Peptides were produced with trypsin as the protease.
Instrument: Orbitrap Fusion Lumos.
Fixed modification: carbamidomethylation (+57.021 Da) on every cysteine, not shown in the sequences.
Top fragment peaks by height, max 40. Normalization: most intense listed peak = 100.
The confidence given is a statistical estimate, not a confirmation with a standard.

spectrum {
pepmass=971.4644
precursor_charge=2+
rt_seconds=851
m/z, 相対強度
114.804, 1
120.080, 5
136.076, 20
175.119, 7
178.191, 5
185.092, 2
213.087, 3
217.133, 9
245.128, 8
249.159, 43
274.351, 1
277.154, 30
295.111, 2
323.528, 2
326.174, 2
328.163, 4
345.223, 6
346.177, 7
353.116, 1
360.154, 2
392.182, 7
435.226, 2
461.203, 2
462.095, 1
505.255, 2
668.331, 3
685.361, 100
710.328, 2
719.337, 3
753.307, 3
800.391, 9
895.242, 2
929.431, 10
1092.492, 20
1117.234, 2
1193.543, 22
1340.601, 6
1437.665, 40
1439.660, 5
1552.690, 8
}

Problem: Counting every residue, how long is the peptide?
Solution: 16 residues in total.

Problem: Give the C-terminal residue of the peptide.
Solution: R, that is, arginine.

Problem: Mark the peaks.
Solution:
y(1) +R 175.119
y(3) +AV 345.223
y(6) +PNE 685.361
y(7) +D 800.391
y(8) +E 929.431
y(9) +Y 1092.492
y(10) +T 1193.543
y(11) +F 1340.601
y(12) +P 1437.665
y(12)++ 719.337
y(13) +D 1552.690
b(2) +IY 277.154
y(6)-NH3 668.331
y(12)-H2O++ 710.328
a(2) 249.159
int DP-CO 185.092
int DP 213.087
int PF-CO 217.133
int PF 245.128
int PFT-H2O 328.163
int PFT 346.177
int DPF 360.154
int YID 392.182
int DPFT 461.203
int PFTYED 753.307
immonium F 120.080
immonium Y 136.076

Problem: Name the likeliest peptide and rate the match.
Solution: IYIDPFTYEDPNEAVR - 0.99

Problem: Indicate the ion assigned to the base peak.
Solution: m/z 685.361 is identified as y(6), representing the last 6 residues (PNEAVR), charge 1+.